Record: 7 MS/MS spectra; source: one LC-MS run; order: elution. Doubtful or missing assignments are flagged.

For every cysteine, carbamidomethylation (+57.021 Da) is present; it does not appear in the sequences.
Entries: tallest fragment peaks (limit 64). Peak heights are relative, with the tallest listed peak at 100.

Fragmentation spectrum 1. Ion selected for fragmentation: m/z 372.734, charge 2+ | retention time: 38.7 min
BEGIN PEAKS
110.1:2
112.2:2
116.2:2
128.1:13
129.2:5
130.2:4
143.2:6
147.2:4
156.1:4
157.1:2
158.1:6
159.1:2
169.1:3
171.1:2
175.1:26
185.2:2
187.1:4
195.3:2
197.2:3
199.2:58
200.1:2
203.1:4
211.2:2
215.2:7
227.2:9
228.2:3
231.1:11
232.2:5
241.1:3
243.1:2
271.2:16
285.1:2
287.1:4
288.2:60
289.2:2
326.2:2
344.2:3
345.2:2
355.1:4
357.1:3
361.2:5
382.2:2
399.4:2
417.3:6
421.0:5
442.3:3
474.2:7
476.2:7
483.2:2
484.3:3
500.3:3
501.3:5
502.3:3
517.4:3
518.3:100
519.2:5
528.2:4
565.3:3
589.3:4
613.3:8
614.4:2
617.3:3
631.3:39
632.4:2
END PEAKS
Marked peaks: -
Leading candidate: unassigned

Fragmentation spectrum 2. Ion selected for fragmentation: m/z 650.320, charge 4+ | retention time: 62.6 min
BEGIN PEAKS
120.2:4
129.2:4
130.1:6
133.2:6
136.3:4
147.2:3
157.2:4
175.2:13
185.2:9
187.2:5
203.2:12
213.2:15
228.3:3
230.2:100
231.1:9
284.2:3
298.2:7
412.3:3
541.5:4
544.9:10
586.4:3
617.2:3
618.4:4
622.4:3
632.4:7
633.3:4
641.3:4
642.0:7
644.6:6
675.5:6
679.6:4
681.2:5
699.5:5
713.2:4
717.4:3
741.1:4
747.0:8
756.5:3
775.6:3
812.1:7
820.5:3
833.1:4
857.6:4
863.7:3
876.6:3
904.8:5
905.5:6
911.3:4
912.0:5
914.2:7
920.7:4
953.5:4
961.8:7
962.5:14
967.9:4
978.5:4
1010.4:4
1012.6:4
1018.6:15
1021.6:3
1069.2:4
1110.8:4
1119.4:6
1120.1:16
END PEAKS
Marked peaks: -
Leading candidate: no confident match

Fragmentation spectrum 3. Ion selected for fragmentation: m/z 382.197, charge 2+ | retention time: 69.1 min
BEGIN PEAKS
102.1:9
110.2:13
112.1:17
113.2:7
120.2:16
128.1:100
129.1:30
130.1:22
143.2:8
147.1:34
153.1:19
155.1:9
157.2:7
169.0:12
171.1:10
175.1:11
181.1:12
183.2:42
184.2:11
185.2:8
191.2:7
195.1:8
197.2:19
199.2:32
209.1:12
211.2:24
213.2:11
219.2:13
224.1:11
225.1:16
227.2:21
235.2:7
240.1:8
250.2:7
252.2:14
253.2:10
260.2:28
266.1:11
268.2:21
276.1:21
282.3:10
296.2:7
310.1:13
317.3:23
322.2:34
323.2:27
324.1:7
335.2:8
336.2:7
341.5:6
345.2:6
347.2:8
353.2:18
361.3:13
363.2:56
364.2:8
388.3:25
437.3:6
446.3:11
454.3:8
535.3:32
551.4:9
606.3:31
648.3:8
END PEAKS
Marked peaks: -
Leading candidate: unknown

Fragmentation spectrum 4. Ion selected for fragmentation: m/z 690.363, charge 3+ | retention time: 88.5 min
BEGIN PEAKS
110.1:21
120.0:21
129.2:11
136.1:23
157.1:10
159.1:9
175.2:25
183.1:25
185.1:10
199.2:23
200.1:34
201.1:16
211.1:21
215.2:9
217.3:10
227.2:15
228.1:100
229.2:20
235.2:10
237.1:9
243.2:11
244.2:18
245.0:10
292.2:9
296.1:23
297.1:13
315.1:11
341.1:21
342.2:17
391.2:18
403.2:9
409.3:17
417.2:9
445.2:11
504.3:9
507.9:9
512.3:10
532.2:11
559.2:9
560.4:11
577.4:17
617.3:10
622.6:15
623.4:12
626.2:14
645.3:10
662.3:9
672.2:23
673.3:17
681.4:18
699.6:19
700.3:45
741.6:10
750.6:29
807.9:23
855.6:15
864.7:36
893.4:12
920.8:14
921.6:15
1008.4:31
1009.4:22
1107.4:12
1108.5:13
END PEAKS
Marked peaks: -
Leading candidate: unknown

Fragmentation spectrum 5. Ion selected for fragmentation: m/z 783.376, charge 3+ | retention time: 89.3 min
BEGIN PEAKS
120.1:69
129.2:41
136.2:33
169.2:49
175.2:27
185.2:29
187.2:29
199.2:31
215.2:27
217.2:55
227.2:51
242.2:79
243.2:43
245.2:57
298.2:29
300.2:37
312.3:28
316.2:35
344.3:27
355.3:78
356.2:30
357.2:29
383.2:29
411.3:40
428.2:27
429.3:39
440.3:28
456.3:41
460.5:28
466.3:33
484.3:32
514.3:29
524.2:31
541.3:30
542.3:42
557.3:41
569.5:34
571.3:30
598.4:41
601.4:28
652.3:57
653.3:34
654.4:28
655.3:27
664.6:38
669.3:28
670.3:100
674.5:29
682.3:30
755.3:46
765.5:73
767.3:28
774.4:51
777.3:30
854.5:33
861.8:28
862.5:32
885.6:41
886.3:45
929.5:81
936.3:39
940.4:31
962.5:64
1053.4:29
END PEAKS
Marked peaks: -
Leading candidate: no reliable match

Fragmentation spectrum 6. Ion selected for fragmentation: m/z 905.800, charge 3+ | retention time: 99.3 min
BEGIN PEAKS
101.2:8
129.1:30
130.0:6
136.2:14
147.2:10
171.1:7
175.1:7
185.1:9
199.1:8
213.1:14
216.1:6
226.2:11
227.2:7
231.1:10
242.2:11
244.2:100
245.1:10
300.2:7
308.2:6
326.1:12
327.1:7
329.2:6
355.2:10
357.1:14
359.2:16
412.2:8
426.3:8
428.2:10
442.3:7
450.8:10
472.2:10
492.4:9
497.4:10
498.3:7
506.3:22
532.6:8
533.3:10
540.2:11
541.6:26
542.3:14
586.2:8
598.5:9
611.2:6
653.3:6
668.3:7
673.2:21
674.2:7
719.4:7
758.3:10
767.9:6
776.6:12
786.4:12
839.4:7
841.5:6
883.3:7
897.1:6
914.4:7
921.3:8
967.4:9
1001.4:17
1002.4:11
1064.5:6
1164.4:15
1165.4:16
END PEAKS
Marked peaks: -
Leading candidate: no peptide assigned

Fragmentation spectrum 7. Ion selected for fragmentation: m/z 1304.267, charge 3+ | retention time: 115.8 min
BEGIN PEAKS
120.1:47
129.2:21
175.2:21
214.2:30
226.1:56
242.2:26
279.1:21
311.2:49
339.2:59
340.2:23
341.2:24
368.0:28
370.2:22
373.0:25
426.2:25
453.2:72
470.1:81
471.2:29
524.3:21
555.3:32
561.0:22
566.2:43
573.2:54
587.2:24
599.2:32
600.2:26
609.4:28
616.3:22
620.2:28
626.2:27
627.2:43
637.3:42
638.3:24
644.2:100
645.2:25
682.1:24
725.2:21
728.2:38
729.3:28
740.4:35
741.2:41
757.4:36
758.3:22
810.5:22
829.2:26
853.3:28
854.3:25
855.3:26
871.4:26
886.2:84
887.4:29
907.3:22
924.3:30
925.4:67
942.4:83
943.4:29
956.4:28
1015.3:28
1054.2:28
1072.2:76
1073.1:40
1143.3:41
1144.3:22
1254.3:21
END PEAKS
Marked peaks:
ion	m/z
y4	470.1
y5	599.2
y6	728.2
y7	829.2
y8	886.2
y9	1015.3
y10	1072.2
y11	1143.3
b6	644.2
b8	871.4
b9	942.4
y12-NH3	1254.3
b6-H2O	626.2
b7-NH3	741.2
b8-H2O	853.3
b9-NH3	925.4
b19²⁺ or y10-H2O	1054.2
immonium F	120.1
y4 13C	471.2
b6 13C	645.2
y8 13C	887.4
b9 13C	943.4
y10 13C	1073.1
y11 13C	1144.3
Leading candidate: GTFPQLNLAPVNFDALFM[+15.9949]NYLQQQAGEGTEEHQDA picked at isotope +1 - 90%
Share of listed intensity explained: 46% | Bond coverage: 11 of 34

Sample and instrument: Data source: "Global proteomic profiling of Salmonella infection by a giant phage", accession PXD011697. The sample was sourced from Salmonella phage SPN3US. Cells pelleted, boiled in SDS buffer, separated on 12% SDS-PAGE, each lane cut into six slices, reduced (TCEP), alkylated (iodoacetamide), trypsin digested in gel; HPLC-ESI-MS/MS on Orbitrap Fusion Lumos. The protease here was trypsin. Data were collected on Orbitrap Fusion Lumos. Fragment tolerance: 0.5 m/z.